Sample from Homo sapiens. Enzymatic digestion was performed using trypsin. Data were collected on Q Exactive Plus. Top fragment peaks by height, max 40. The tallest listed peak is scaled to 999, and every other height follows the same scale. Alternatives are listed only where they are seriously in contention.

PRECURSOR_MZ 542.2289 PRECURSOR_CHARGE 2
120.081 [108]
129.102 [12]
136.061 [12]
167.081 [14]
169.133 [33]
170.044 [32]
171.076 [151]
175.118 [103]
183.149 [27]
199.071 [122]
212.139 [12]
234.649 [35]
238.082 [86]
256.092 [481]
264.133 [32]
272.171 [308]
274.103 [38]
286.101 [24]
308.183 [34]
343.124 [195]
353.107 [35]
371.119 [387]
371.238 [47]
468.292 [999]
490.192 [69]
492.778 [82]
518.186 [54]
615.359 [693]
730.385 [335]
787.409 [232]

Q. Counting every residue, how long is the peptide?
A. 9 residues in total.

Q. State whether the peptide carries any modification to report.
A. Yes, record phosphorylation on S1.

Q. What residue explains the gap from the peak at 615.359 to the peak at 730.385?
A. The spacing of 115.026 matches aspartate (D), whose residue mass is 115.027.

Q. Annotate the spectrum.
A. 175.118 y1; 272.171 y2; 371.238 y3; 468.292 y4; 234.649 y4++; 615.359 y5; 308.183 y5++; 730.385 y6; 787.409 y7; 199.071 b2-H3PO4; 256.092 b3-H3PO4; 371.119 b4-H3PO4; 518.186 b5-H3PO4; 120.081 imm. F

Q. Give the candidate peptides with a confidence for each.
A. S[+79.9663]EGDFPVPR
ID confidence: firm, 99%

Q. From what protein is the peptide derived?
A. T-cell activation Rho GTPase-activating protein (TAGAP, Q8N103), residues 400 to 408.